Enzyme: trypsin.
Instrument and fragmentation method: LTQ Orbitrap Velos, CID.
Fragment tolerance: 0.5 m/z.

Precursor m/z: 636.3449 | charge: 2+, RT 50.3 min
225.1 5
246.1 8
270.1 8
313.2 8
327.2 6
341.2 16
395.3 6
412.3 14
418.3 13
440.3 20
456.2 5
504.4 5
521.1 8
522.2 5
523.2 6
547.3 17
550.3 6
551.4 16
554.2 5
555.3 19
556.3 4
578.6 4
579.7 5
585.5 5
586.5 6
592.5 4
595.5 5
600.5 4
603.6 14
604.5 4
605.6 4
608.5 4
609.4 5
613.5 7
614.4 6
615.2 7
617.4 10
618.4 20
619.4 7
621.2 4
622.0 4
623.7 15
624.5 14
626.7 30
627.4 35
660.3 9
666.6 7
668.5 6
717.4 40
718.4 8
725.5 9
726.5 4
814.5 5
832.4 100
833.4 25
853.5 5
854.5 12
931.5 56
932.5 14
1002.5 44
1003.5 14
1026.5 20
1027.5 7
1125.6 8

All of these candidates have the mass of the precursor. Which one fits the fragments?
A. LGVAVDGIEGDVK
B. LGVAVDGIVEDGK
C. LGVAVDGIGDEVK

Choose A, LGVAVDGIEGDVK.

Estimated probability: 99%
Fragment assignments: 246.1: y2, 270.1: b3, 313.2: a4, 341.2: b4, 412.3: a5, 418.3: y4, 440.3: b5, 547.3: y5, 551.4: y11^2+, 555.3: b6, 556.3: b6 isotope, 627.4: prec-H2O^2+, 660.3: y6, 717.4: y7, 718.4: y7 isotope, 725.5: b8, 726.5: b8 isotope, 814.5: y8-H2O, 832.4: y8, 833.4: y8 isotope, 854.5: b9, 931.5: y9, 932.5: y9 isotope, 1002.5: y10, 1003.5: y10 isotope, 1026.5: b11, 1027.5: b11 isotope, 1125.6: b12